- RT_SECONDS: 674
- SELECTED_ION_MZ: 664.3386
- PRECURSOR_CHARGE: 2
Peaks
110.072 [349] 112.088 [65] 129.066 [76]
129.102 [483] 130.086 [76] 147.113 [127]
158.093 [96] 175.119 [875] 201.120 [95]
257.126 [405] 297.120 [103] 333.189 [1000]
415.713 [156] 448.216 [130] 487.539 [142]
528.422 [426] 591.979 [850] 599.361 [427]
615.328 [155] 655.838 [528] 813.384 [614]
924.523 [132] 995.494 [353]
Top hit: GAQGALPERDASR
ID confidence: near certain, 99%
Molecular formula: C53H90N20O20
Explained intensity: 51%
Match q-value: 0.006
Protein: Death-inducer obliterator 1 (DIDO1, Q9BTC0)
Residues: 1585-1597
Protein's organism: Homo sapiens
Precursor neutral mass: 1326.663 Da
Order not shown by the fragments: G1-A2, G4-L6, P7-R9, A11-S12
Peak assignments: 112.088 is Imm-R-17 | 129.066 is b2 | 158.093 is y1-17 | 175.119 is y1 | 257.126 is b3 | 297.120 is b4-17 | 333.189 is y3 | 415.713 is y7(2+) | 448.216 is y4 | 813.384 is y7-17 | 995.494 is b10

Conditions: The sample derives from Homo sapiens. Proteolysis was carried out with trypsin. The mass spectrometer used was Q Exactive, with HCD as the fragmentation method.